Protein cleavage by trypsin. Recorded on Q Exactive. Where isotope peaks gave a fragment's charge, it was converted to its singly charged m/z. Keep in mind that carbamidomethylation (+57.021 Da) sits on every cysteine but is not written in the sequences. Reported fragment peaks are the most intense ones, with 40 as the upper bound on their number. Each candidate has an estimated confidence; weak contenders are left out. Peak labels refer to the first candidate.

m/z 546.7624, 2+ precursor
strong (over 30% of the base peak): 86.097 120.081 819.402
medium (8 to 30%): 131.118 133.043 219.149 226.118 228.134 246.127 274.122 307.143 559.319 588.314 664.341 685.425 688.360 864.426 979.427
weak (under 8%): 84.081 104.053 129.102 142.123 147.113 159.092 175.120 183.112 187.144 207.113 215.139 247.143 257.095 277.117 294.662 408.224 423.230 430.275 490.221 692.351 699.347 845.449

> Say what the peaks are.
86.10 Imm-L/I, 819.40 y7, 274.12 b2, 133.04 Imm-C(cam), 688.36 y6, 979.43 y8, 246.13 a2, 559.32 y5, 104.05 Imm-M, 430.28 y4, 490.22 y8²⁺, 175.12 y1

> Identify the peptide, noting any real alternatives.
1. ICMEEALAR (confidence 99%)

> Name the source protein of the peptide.
VWFC domain-containing protein (NEMVEDRAFT_v1g203613, A7RXH8), residues 88 to 96.

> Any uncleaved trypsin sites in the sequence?
No missed cleavages.